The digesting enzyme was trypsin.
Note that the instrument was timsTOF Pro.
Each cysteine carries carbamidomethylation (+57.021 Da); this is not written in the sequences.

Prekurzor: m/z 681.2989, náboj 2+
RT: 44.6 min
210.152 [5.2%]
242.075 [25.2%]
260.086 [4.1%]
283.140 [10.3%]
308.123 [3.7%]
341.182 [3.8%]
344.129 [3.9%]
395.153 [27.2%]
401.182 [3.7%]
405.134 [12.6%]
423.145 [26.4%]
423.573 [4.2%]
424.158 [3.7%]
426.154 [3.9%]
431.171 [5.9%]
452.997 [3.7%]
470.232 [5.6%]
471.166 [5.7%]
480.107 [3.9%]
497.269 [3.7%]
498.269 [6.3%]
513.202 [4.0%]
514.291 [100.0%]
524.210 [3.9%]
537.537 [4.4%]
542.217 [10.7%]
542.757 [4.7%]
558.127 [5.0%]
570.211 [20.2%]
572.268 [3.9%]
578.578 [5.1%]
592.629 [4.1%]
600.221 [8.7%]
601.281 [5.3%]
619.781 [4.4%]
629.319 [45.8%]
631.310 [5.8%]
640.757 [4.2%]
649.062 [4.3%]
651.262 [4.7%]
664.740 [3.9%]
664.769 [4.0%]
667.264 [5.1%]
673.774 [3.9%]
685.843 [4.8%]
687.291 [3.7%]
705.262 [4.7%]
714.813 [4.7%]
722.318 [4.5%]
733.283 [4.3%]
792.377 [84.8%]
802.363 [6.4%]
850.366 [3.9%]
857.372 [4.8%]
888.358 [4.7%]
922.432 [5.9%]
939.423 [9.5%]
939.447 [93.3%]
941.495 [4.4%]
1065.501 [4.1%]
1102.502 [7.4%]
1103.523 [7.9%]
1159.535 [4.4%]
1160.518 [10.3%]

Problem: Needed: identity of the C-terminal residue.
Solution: Arginine (R)

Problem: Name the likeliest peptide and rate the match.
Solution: DSGYFYDPIER, near certain, 99%

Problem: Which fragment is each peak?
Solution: 514.291 [y4]; 629.319 [y5]; 792.377 [y6]; 939.447 [y7]; 470.232 [y7(2+)]; 1102.502 [y8]; 1159.535 [y9]; 260.086 [b3]; 423.145 [b4]; 570.211 [b5]; 733.283 [b6]; 497.269 [y4-17]; 922.432 [y7-17]; 542.757 [y8-18(2+)]; 242.075 [b3-18]; 405.134 [b4-18]; 395.153 [a4]; 542.217 [a5]; 308.123 [internal SGY]

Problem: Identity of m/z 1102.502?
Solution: m/z 1102.502, ion y8, the last 8 residues (YFYDPIER), charge 1+.

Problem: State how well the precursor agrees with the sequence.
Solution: The deviation from the calculated m/z of 681.3040 is -7.6 ppm.